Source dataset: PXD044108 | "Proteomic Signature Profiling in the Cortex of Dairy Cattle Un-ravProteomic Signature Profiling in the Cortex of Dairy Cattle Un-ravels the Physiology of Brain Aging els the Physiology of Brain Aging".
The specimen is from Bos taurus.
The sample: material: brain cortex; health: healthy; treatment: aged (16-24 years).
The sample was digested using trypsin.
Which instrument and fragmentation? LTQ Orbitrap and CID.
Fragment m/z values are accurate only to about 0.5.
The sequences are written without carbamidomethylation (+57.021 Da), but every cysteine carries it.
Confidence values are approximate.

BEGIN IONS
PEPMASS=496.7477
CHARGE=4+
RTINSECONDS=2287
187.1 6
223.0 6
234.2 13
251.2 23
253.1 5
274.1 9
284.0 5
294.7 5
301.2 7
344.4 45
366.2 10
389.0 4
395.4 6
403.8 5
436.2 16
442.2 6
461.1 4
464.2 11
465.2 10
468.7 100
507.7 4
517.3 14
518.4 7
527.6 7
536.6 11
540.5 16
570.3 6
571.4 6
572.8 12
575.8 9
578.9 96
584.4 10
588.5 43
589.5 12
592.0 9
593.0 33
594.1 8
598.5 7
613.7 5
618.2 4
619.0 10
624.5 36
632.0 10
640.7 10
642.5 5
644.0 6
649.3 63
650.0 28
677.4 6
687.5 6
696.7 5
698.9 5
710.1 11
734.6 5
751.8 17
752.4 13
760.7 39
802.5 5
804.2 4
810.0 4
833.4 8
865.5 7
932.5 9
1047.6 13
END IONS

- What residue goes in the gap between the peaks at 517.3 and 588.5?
  Here the gap is 71.2, a match for alanine (A) with its residue mass of 71.0.

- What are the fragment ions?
  578.9 [y_16+++] | 649.3 [b_11++] | 344.4 [y_7++] | 588.5 [y_6] | 760.7 [y_14++] | 624.5 [y_17+++] | 251.2 [b_2] | 540.5 [y_15+++] | 517.3 [y_5] | 589.5 [y_6 isotope] | 710.1 [y_13++] | 366.2 [b_3] | 592.0 [b_10++] | 570.3 [y_6-H2O] | 687.5 [y_7] | 802.5 [y_8] | 294.7 [y_6++] | 698.9 [b_12++] | 734.6 [b_13++] | 810.0 [y_15++]

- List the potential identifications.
  IHDVTGRDCQDVANKGAK
Chance of being right: 0.99
Runners-up: nothing close

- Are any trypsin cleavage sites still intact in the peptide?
  The number of missed sites is 2: after R7 and K15.

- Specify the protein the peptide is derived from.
  Fibrinogen gamma-B chain (FGG, P12799), residues 169 to 186.

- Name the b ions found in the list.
  b2, b3, b10, b11, b12 and b13.